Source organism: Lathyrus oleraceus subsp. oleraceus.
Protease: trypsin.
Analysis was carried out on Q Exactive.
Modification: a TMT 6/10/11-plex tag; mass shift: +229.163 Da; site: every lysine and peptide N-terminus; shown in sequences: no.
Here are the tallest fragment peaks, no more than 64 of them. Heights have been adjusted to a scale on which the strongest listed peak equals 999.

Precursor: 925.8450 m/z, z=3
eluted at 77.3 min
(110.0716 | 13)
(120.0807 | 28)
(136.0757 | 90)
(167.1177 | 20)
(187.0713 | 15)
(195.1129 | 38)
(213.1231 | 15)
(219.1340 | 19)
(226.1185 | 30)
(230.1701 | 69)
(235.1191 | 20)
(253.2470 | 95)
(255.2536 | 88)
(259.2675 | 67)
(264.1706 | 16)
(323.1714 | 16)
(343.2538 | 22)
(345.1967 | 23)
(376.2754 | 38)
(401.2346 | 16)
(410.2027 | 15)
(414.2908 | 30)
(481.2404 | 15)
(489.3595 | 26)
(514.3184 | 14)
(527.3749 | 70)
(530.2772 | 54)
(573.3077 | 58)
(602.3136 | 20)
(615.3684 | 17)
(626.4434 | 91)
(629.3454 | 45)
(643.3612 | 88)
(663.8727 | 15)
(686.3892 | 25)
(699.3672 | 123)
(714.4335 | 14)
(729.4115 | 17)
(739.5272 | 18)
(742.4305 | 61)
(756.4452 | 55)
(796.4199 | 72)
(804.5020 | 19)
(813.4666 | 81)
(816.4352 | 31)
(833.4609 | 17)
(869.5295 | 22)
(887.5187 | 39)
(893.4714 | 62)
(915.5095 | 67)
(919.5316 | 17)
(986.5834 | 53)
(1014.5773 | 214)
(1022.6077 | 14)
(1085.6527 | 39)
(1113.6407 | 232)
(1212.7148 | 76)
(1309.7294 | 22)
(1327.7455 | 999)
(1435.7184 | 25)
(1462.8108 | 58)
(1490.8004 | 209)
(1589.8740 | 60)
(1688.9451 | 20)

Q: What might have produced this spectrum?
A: DRVESVVVVDYVVPPPPPPQSASL
Confidence in the match: secure

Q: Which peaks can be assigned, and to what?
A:
b10	1327.75
b8	1113.64
b7	1014.58
b11	1490.80
y7	699.37
Imm-Y	136.08
b9	1212.71
y8	796.42
cleaved tag	230.17
b6	915.51
y9	893.47
b12	1589.87
a11	1462.81
a7	986.58
a6	887.52
a8	1085.65
internal-PP	195.11
b5	816.44
internal-PQ	226.12
b1	345.20
b10-H2O	1309.73
y6	602.31
internal-PP-CO	167.12
b13	1688.95
y2	219.13
b4	729.41
internal-PPQ	323.17
internal-PPQS	410.20
internal-PPQSA	481.24

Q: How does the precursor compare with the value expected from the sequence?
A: Since the calculated m/z is 925.8425, the error works out to +2.7 ppm.

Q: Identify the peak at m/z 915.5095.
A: It is b6 at m/z 915.5095: the first 6 residues (DRVESV), charge 1+.

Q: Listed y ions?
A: y2, y6, y7, y8 and y9.